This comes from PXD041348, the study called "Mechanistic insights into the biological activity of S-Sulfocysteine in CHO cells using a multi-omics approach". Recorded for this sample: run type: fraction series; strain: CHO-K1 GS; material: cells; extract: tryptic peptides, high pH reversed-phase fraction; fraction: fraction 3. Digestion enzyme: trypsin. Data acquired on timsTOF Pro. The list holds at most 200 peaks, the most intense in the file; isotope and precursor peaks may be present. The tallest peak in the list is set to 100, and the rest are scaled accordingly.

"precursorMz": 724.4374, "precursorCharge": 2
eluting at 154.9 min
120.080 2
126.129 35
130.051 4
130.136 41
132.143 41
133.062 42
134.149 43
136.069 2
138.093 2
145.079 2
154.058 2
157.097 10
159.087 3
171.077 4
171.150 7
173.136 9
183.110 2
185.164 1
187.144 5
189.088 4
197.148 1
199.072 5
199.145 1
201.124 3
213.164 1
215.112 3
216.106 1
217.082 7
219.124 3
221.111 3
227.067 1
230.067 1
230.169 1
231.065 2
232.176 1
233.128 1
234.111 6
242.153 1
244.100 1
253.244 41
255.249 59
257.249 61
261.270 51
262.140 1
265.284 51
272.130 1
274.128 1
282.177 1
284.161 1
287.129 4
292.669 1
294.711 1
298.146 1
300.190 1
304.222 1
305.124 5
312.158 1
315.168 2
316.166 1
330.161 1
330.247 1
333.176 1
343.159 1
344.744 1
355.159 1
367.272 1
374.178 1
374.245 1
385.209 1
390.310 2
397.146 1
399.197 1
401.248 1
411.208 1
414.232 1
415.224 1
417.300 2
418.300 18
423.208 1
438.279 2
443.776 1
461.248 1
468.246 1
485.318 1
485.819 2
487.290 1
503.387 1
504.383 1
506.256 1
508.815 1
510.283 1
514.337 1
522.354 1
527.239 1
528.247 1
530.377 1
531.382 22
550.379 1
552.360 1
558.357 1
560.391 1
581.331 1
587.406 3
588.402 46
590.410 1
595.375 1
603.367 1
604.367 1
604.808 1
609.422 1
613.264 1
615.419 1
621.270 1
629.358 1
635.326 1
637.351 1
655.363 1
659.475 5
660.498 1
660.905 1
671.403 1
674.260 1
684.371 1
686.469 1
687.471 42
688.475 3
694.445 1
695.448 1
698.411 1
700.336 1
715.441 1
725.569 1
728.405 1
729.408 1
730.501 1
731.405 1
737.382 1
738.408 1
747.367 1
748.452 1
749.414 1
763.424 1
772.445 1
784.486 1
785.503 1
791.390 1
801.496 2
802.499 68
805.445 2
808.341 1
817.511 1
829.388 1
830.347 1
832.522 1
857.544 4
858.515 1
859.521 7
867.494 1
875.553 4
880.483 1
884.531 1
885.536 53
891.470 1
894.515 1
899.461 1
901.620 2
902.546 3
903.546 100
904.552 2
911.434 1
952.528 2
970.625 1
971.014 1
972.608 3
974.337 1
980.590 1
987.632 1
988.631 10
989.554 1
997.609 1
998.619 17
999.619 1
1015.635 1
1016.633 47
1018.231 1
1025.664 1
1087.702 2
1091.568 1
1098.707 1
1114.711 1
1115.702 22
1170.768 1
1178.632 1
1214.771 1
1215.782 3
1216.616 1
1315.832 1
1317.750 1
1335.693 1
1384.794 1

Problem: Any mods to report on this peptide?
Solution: Yes, this peptide carries a TMTpro tag on the N-terminus.

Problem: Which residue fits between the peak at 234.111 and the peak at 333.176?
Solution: The two peaks differ by 99.065; this matches valine (V), residue mass 99.068.

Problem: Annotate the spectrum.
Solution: 126.129 [tag reporter], 130.136 [tag reporter], 132.143 [tag reporter], 134.149 [tag reporter], 157.097 [internal GV], 171.150 [internal VV-CO], 199.145 [internal VV], 201.124 [internal VT], 217.082 [y2-NH3+], 234.111 [y2+], 300.190 [internal VVT], 315.168 [y3-H2O+], 333.176 [y3+], 385.209 [internal LGVD], 390.310 [a1+], 414.232 [y4-H2O+], 415.224 [y4-NH3+], 418.300 [b1+], 503.387 [a2+], 531.382 [b2+], 588.402 [b3+], 629.358 [y6-NH3+], 659.475 [a4+], 687.471 [b4+], 688.475 [b4+ isotope], 715.441 [precursor-H2O++], 784.486 [b5-H2O+], 802.499 [b5+], 875.553 [a6+], 885.536 [b6-H2O+], 903.546 [b6+], 904.552 [b6+ isotope], 988.631 [a7+], 998.619 [b7-H2O+], 999.619 [b7-H2O+ isotope], 1016.633 [b7+], 1087.702 [a8+], 1115.702 [b8+], 1214.771 [b9+], 1315.832 [b10+]

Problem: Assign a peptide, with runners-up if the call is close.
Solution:
1. (+304.21)-LLGVDTLVVTN, probability 0.99

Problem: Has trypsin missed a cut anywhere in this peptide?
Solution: No site was missed.

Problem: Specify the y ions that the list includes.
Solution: y2 and y3.